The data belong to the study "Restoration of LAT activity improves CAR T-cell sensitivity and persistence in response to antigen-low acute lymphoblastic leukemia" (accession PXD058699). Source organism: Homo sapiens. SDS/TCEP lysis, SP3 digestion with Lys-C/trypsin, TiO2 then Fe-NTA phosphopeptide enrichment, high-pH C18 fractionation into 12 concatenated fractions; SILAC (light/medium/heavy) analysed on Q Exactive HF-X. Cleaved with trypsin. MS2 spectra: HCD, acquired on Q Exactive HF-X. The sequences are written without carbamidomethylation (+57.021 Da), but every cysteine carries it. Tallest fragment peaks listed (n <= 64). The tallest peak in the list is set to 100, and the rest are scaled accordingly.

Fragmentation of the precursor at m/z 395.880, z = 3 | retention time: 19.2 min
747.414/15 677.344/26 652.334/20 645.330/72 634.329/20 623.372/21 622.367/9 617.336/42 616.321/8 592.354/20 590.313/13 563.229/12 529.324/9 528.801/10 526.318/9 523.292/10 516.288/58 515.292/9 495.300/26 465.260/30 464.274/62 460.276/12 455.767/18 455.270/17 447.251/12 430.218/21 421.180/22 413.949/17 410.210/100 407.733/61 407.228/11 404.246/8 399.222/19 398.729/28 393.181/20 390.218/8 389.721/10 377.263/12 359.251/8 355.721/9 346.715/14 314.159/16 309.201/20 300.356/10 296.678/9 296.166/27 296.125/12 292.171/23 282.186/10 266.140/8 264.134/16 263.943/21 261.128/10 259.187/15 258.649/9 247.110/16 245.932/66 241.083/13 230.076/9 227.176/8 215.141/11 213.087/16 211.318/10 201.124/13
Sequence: EELR(+6)ELNDR(+6)
Match probability: 99%
Modifications: a heavy SILAC label on R4 and a heavy SILAC label on R9; Calculated monoisotopic mass: 1184.6188 Da; Observed mass: 1184.618 Da; Order taken from the database: D8-R9
Fragment annotation: 230.076 is int(ND); 241.083 is b2-H2O; 258.649 is b4-H2O^2+; 292.171 is int(R(+6)E); 296.166 is y2; 393.181 is y3-NH3; 398.729 is y6-H2O^2+; 399.222 is y6-NH3^2+; 407.733 is y6^2+; 410.210 is y3; 455.270 is y7-H2O^2+; 464.274 is y7^2+; 516.288 is b4-H2O; 523.292 is y4; 528.801 is y8^2+; 634.329 is y5-H2O; 645.330 is b5-H2O; 652.334 is y5